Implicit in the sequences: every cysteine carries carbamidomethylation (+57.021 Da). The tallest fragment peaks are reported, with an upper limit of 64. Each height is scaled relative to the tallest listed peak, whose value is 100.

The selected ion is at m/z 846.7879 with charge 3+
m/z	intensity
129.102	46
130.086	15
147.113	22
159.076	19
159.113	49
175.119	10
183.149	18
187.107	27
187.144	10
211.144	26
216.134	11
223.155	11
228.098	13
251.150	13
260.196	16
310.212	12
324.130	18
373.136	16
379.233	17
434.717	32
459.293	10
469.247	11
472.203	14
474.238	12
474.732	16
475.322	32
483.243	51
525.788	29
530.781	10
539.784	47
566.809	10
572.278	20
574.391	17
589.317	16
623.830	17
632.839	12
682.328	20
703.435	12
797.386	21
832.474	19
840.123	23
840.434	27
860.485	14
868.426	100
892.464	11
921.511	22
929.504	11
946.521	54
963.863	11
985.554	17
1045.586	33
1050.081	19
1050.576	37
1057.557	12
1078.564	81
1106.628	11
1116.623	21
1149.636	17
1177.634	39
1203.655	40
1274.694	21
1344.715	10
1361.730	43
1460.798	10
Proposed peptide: SVDNRPQAPLVSASAVNEEVSKIK
P(correct): 99%
Theoretical neutral mass: 2537.3449 Da | Error: -1.2 ppm | Share of listed intensity explained: 75% | Backbone bonds with an ion: 18 of 23 | Source protein: Brefeldin A-inhibited guanine nucleotide-exchange protein 1 (ARFGEF1, Q9Y6D6) | Neutral mass: 2537.342 Da
Annotated peaks:
129.102	46	y1-H2O+
130.086	15	y1-NH3+
147.113	22	y1+
159.076	19	int SA
159.113	49	a2+
175.119	10	none
183.149	18	int PL-CO
187.107	27	b2+
187.144	10	none
211.144	26	int PL
216.134	11	int SK
223.155	11	none
228.098	13	none
251.150	13	none
260.196	16	y2+
310.212	12	int PLV
324.130	18	none
373.136	16	int NEE
379.233	17	none
434.717	32	b8++
459.293	10	none
469.247	11	none
472.203	14	int VNEE
474.238	12	b9-H2O++
474.732	16	b9-NH3++
475.322	32	y4+
483.243	51	b9++
525.788	29	none
530.781	10	b10-H2O++
539.784	47	b10++
566.809	10	none
572.278	20	b5+
574.391	17	y5+
589.317	16	b11++
623.830	17	b12-H2O++
632.839	12	b12++
682.328	20	none
703.435	12	y6+
797.386	21	b7+
832.474	19	y7+
840.123	23	none
840.434	27	a8+
860.485	14	none
868.426	100	b8+
892.464	11	none
921.511	22	none
929.504	11	none
946.521	54	y8+
963.863	11	none
985.554	17	none
1045.586	33	y9+
1050.081	19	none
1050.576	37	none
1057.557	12	none
1078.564	81	b10+
1106.628	11	none
1116.623	21	y10+
1149.636	17	a11+
1177.634	39	b11+
1203.655	40	y11+
1274.694	21	y12+
1344.715	10	none
1361.730	43	y13+
1460.798	10	y14+

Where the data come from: Material from Homo sapiens was analysed. The sample: clinical group: histologically normal; time: fetal; material: ovary; extract: basic reversed-phase peptide fractionation; method: basic reversed-phase fractionation, LTQ Orbitrap Elite; fraction: 07. The protein sample was treated with trypsin for digestion. MS2 fragmentation method: HCD.